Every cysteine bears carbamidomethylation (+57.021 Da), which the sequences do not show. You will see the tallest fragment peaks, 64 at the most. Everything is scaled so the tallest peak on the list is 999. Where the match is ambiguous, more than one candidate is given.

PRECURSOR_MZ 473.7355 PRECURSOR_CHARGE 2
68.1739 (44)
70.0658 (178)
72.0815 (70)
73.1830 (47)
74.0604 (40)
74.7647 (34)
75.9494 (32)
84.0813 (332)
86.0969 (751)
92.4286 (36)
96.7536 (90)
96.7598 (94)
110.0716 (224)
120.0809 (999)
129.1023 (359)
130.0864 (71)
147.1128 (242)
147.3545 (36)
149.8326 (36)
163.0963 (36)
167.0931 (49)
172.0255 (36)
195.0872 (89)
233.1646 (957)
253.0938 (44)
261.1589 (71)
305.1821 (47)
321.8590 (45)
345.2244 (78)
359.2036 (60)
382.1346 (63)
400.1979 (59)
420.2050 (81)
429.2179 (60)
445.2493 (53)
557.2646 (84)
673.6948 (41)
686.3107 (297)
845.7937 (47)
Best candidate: FIEHDASK
Certainty: very high, 99%
Runners-up: none in contention
Mods: none
Formula: C42H63N11O14
Error: +0.9 ppm
Matched intensity: 78%
Bond coverage: 6 of 7
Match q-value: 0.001
Ion assignments: [(147.1128, "y1"), (305.1821, "y3"), (420.2050, "y4"), (557.2646, "y5"), (686.3107, "y6"), (400.1979, "y7 2+"), (261.1589, "b2"), (129.1023, "y1-H2O"), (130.0864, "y1-NH3"), (233.1646, "a2"), (253.0938, "internal HD"), (382.1346, "internal EHD"), (84.0813, "imm(K-NH3)"), (86.0969, "imm(L/I)"), (110.0716, "imm(H)"), (120.0809, "imm(F)")]

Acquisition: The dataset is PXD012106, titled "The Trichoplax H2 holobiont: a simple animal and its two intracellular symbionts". Species of origin: Trichoplax sp. H2. Sample conditions: material: whole animals. The proteins were cleaved with trypsin. Fragmentation: HCD; instrument: Q Exactive.